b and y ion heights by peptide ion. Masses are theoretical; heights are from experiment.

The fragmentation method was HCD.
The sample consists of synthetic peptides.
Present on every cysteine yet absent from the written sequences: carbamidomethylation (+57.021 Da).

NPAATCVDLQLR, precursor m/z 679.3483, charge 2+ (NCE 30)
mass_to_charge=175.119; h=100; annotation=y(1)
mass_to_charge=212.103; h=59; annotation=b(2)
mass_to_charge=283.140; h=49; annotation=b(3)
mass_to_charge=354.177; h=14; annotation=b(4)
mass_to_charge=622.327; h=72; annotation=y(11) 2+
mass_to_charge=644.373; h=17; annotation=y(5)
mass_to_charge=743.441; h=25; annotation=y(6)
mass_to_charge=903.472; h=51; annotation=y(7)
mass_to_charge=1004.519; h=96; annotation=y(8)
mass_to_charge=1075.556; h=93; annotation=y(9)
mass_to_charge=1146.594; h=26; annotation=y(10)

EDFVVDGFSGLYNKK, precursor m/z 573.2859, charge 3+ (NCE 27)
mass_to_charge=147.113; h=6; annotation=y(1)
mass_to_charge=245.077; h=11; annotation=b(2)
mass_to_charge=389.251; h=2; annotation=y(3)
mass_to_charge=392.145; h=6; annotation=b(3)
mass_to_charge=405.229; h=3; annotation=y(7) 2+
mass_to_charge=478.764; h=3; annotation=y(8) 2+
mass_to_charge=507.274; h=22; annotation=y(9) 2+
mass_to_charge=552.314; h=7; annotation=y(4)
mass_to_charge=564.788; h=51; annotation=y(10) 2+
mass_to_charge=614.322; h=100; annotation=y(11) 2+
mass_to_charge=663.856; h=36; annotation=y(12) 2+
mass_to_charge=722.420; h=7; annotation=y(6)
mass_to_charge=737.390; h=21; annotation=y(13) 2+
mass_to_charge=794.904; h=6; annotation=y(14) 2+
mass_to_charge=809.452; h=13; annotation=y(7)
mass_to_charge=1013.541; h=4; annotation=y(9)
mass_to_charge=1128.568; h=6; annotation=y(10)

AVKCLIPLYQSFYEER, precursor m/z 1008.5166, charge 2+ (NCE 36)
mass_to_charge=171.113; h=2; annotation=b(2)
mass_to_charge=175.119; h=11; annotation=y(1)
mass_to_charge=299.208; h=3; annotation=b(3)
mass_to_charge=304.162; h=11; annotation=y(2)
mass_to_charge=433.204; h=2; annotation=y(3)
mass_to_charge=459.238; h=20; annotation=b(4)
mass_to_charge=572.323; h=14; annotation=b(5)
mass_to_charge=596.267; h=3; annotation=y(4)
mass_to_charge=685.407; h=5; annotation=b(6)
mass_to_charge=743.336; h=2; annotation=y(5)
mass_to_charge=830.368; h=4; annotation=y(6)
mass_to_charge=958.427; h=5; annotation=y(7)
mass_to_charge=1121.490; h=7; annotation=y(8)
mass_to_charge=1234.574; h=4; annotation=y(9)
mass_to_charge=1331.627; h=100; annotation=y(10)
mass_to_charge=1444.711; h=10; annotation=y(11)
mass_to_charge=1557.795; h=5; annotation=y(12)
mass_to_charge=1717.825; h=3; annotation=y(13)

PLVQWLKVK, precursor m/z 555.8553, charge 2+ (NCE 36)
mass_to_charge=147.113; h=25; annotation=y(1)
mass_to_charge=211.144; h=100; annotation=b(2)
mass_to_charge=246.181; h=23; annotation=y(2)
mass_to_charge=310.213; h=20; annotation=b(3)
mass_to_charge=374.276; h=28; annotation=y(3)
mass_to_charge=433.268; h=1; annotation=b(7) 2+
mass_to_charge=438.271; h=17; annotation=b(4)
mass_to_charge=450.787; h=4; annotation=y(7) 2+
mass_to_charge=487.360; h=19; annotation=y(4)
mass_to_charge=507.329; h=3; annotation=y(8) 2+
mass_to_charge=624.350; h=13; annotation=b(5)
mass_to_charge=673.440; h=30; annotation=y(5)
mass_to_charge=737.434; h=13; annotation=b(6)
mass_to_charge=801.498; h=25; annotation=y(6)
mass_to_charge=865.529; h=4; annotation=b(7)
mass_to_charge=900.567; h=54; annotation=y(7)
mass_to_charge=964.598; h=2; annotation=b(8)
mass_to_charge=1013.651; h=21; annotation=y(8)

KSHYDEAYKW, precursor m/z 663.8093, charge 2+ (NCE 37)
mass_to_charge=205.097; h=36; annotation=y(1)
mass_to_charge=216.134; h=19; annotation=b(2)
mass_to_charge=333.192; h=100; annotation=y(2)
mass_to_charge=353.193; h=28; annotation=b(3)
mass_to_charge=496.255; h=15; annotation=y(3)
mass_to_charge=516.257; h=23; annotation=b(4)
mass_to_charge=631.283; h=41; annotation=b(5)
mass_to_charge=760.326; h=28; annotation=b(6)
mass_to_charge=831.363; h=77; annotation=b(7)
mass_to_charge=974.425; h=18; annotation=y(7)
mass_to_charge=994.427; h=78; annotation=b(8)

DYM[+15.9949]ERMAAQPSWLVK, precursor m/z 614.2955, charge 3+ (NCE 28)
mass_to_charge=147.113; h=34; annotation=y(1)
mass_to_charge=246.181; h=8; annotation=y(2)
mass_to_charge=279.098; h=30; annotation=b(2)
mass_to_charge=359.265; h=6; annotation=y(3)
mass_to_charge=365.218; h=27; annotation=y(6) 2+
mass_to_charge=421.662; h=11; annotation=b(6) 2+
mass_to_charge=429.248; h=3; annotation=y(7) 2+
mass_to_charge=457.181; h=17; annotation=b(7) 2+
mass_to_charge=492.699; h=17; annotation=b(8) 2+
mass_to_charge=545.345; h=4; annotation=y(4)
mass_to_charge=556.729; h=4; annotation=b(9) 2+
mass_to_charge=632.377; h=7; annotation=y(5)
mass_to_charge=708.377; h=6; annotation=y(12) 2+
mass_to_charge=729.429; h=100; annotation=y(6)
mass_to_charge=781.895; h=54; annotation=y(13) 2+
mass_to_charge=842.317; h=4; annotation=b(6)
mass_to_charge=857.488; h=13; annotation=y(7)
mass_to_charge=913.354; h=9; annotation=b(7)
mass_to_charge=984.391; h=15; annotation=b(8)
mass_to_charge=1112.450; h=6; annotation=b(9)

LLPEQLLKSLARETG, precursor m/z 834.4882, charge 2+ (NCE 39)
mass_to_charge=177.087; h=2; annotation=y(2)
mass_to_charge=227.175; h=13; annotation=b(2)
mass_to_charge=431.243; h=4; annotation=y(8) 2+
mass_to_charge=462.231; h=8; annotation=y(4)
mass_to_charge=533.268; h=23; annotation=y(5)
mass_to_charge=544.327; h=3; annotation=y(10) 2+
mass_to_charge=581.329; h=13; annotation=b(5)
mass_to_charge=608.356; h=11; annotation=y(11) 2+
mass_to_charge=646.352; h=22; annotation=y(6)
mass_to_charge=672.878; h=10; annotation=y(12) 2+
mass_to_charge=694.413; h=3; annotation=b(6)
mass_to_charge=721.404; h=79; annotation=y(13) 2+
mass_to_charge=733.384; h=94; annotation=y(7)
mass_to_charge=777.946; h=3; annotation=y(14) 2+
mass_to_charge=861.479; h=100; annotation=y(8)
mass_to_charge=974.563; h=85; annotation=y(9)
mass_to_charge=1087.647; h=53; annotation=y(10)
mass_to_charge=1215.706; h=30; annotation=y(11)
mass_to_charge=1344.748; h=16; annotation=y(12)
mass_to_charge=1441.801; h=45; annotation=y(13)

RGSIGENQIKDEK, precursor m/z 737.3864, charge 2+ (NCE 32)
mass_to_charge=147.113; h=16; annotation=y(1)
mass_to_charge=276.155; h=48; annotation=y(2)
mass_to_charge=391.182; h=56; annotation=y(3)
mass_to_charge=414.246; h=16; annotation=b(4)
mass_to_charge=519.277; h=28; annotation=y(4)
mass_to_charge=599.812; h=100; annotation=b(11) 2+
mass_to_charge=600.310; h=55; annotation=b(6)
mass_to_charge=664.334; h=84; annotation=b(12) 2+
mass_to_charge=714.353; h=21; annotation=b(7)
mass_to_charge=842.411; h=51; annotation=b(8)
mass_to_charge=955.496; h=72; annotation=b(9)
mass_to_charge=1083.591; h=45; annotation=b(10)
mass_to_charge=1198.617; h=69; annotation=b(11)

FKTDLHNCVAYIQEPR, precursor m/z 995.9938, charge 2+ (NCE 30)
mass_to_charge=272.172; h=89; annotation=y(2)
mass_to_charge=492.245; h=11; annotation=b(4)
mass_to_charge=605.329; h=18; annotation=b(5)
mass_to_charge=642.357; h=11; annotation=y(5)
mass_to_charge=693.833; h=12; annotation=y(11) 2+
mass_to_charge=742.388; h=48; annotation=b(6)
mass_to_charge=750.375; h=19; annotation=y(12) 2+
mass_to_charge=807.888; h=14; annotation=y(13) 2+
mass_to_charge=858.412; h=68; annotation=y(14) 2+
mass_to_charge=876.457; h=51; annotation=y(7)
mass_to_charge=975.526; h=14; annotation=y(8)
mass_to_charge=1115.530; h=18; annotation=b(9)
mass_to_charge=1135.556; h=40; annotation=y(9)
mass_to_charge=1249.599; h=100; annotation=y(10)
mass_to_charge=1349.631; h=13; annotation=b(11)
mass_to_charge=1386.658; h=81; annotation=y(11)
mass_to_charge=1499.742; h=15; annotation=y(12)
mass_to_charge=1719.816; h=33; annotation=b(14)

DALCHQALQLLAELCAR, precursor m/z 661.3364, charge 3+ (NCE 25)
mass_to_charge=175.119; h=2; annotation=y(1)
mass_to_charge=187.071; h=2; annotation=b(2)
mass_to_charge=246.156; h=4; annotation=y(2)
mass_to_charge=300.155; h=1; annotation=b(3)
mass_to_charge=360.179; h=3; annotation=y(6) 2+
mass_to_charge=398.674; h=3; annotation=b(7) 2+
mass_to_charge=406.187; h=16; annotation=y(3)
mass_to_charge=416.721; h=6; annotation=y(7) 2+
mass_to_charge=455.216; h=10; annotation=b(8) 2+
mass_to_charge=473.263; h=3; annotation=y(8) 2+
mass_to_charge=519.245; h=74; annotation=b(9) 2+
mass_to_charge=537.292; h=3; annotation=y(9) 2+
mass_to_charge=575.787; h=85; annotation=b(10) 2+
mass_to_charge=593.834; h=1; annotation=y(10) 2+
mass_to_charge=597.245; h=1; annotation=b(5)
mass_to_charge=632.329; h=20; annotation=b(11) 2+
mass_to_charge=648.313; h=42; annotation=y(5)
mass_to_charge=667.848; h=12; annotation=b(12) 2+
mass_to_charge=719.350; h=100; annotation=y(6)
mass_to_charge=725.304; h=2; annotation=b(6)
mass_to_charge=732.369; h=6; annotation=b(13) 2+
mass_to_charge=788.911; h=1; annotation=b(14) 2+
mass_to_charge=796.341; h=12; annotation=b(7)
mass_to_charge=832.435; h=36; annotation=y(7)
mass_to_charge=841.927; h=2; annotation=y(14) 2+
mass_to_charge=898.469; h=3; annotation=y(15) 2+
mass_to_charge=909.425; h=15; annotation=b(8)
mass_to_charge=945.519; h=20; annotation=y(8)
mass_to_charge=1037.483; h=32; annotation=b(9)
mass_to_charge=1073.577; h=4; annotation=y(9)
mass_to_charge=1150.567; h=22; annotation=b(10)
mass_to_charge=1263.651; h=3; annotation=b(11)

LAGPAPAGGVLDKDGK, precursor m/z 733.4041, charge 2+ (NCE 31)
mass_to_charge=147.113; h=7; annotation=y(1)
mass_to_charge=185.128; h=8; annotation=b(2)
mass_to_charge=204.134; h=17; annotation=y(2)
mass_to_charge=242.150; h=7; annotation=b(3)
mass_to_charge=319.161; h=10; annotation=y(3)
mass_to_charge=339.203; h=5; annotation=b(4)
mass_to_charge=410.240; h=11; annotation=b(5)
mass_to_charge=444.743; h=2; annotation=y(9) 2+
mass_to_charge=447.256; h=13; annotation=y(4)
mass_to_charge=480.261; h=3; annotation=y(10) 2+
mass_to_charge=507.293; h=2; annotation=b(6)
mass_to_charge=528.788; h=75; annotation=y(11) 2+
mass_to_charge=562.283; h=10; annotation=y(5)
mass_to_charge=564.306; h=8; annotation=y(12) 2+
mass_to_charge=578.330; h=3; annotation=b(7)
mass_to_charge=612.833; h=16; annotation=y(13) 2+
mass_to_charge=635.351; h=2; annotation=b(8)
mass_to_charge=641.344; h=35; annotation=y(14) 2+
mass_to_charge=675.367; h=10; annotation=y(6)
mass_to_charge=676.862; h=11; annotation=y(15) 2+
mass_to_charge=774.436; h=3; annotation=y(7)
mass_to_charge=831.457; h=8; annotation=y(8)
mass_to_charge=888.479; h=26; annotation=y(9)
mass_to_charge=959.516; h=14; annotation=y(10)
mass_to_charge=1019.552; h=1; annotation=b(12)
mass_to_charge=1056.568; h=100; annotation=y(11)
mass_to_charge=1127.605; h=13; annotation=y(12)
mass_to_charge=1224.658; h=5; annotation=y(13)
mass_to_charge=1262.674; h=4; annotation=b(14)
mass_to_charge=1281.680; h=7; annotation=y(14)
mass_to_charge=1352.717; h=1; annotation=y(15)